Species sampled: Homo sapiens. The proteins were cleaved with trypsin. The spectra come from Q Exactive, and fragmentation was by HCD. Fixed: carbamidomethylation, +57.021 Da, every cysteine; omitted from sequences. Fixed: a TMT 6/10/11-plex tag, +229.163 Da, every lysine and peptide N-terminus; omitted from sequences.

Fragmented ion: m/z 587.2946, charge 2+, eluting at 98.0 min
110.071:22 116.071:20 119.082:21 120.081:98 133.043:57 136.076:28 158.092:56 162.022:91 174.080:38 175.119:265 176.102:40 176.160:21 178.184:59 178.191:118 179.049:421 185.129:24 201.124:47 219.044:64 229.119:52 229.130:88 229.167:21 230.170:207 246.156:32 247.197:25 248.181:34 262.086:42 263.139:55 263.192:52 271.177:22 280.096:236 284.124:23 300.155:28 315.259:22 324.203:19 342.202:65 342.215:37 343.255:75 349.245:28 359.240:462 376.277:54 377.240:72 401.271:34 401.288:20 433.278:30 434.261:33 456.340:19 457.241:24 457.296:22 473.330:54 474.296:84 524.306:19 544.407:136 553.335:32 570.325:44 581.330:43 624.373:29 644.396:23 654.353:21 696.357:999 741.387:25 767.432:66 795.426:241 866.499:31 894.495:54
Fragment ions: {"y1": 179.049, "y2": 280.096, "b1": 377.240, "b2": 434.261, "b3": 581.330, "b4": 696.357, "b5": 795.426, "b6": 894.495, "y2-H2O": 262.086, "a1": 349.245, "a3": 553.335, "a5": 767.432, "a6": 866.499, "internal VT": 201.124, "imm. F": 120.081, "imm. C(cam)": 133.043, "tag ion": 230.170}
Leading candidate: FGFDVVTC (confidence 99%)
Mods: only the fixed ones; Chemical formula: C51[13C]4H81N10[15N]O15S; Calculated mass: 1172.5739 Da; Mass error: +0.6 ppm; Share of listed intensity explained: 51%; Backbone bonds with an ion: 7 of 7; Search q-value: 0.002; Protein: Ketosamine-3-kinase (FN3KRP, Q9HA64); Cleavage: one end was not made by the enzyme; Stretches of unproven order: none